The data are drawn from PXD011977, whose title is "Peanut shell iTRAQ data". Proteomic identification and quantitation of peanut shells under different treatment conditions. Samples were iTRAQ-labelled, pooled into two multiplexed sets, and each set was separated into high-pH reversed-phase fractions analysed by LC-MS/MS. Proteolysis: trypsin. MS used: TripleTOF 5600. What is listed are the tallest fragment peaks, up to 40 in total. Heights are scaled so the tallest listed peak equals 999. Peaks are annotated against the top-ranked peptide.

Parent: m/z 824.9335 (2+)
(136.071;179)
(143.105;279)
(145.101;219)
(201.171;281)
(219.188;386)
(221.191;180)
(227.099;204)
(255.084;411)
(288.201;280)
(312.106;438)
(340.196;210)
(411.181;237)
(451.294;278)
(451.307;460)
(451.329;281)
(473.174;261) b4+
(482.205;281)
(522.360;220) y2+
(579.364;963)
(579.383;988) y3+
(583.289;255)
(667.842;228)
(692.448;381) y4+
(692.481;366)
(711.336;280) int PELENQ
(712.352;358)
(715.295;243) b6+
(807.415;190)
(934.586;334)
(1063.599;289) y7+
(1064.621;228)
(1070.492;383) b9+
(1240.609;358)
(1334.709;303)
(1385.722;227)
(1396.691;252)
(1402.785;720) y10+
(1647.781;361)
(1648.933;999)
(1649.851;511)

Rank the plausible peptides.
MDPELENQIGAK(itraq8)
Estimated confidence: 99%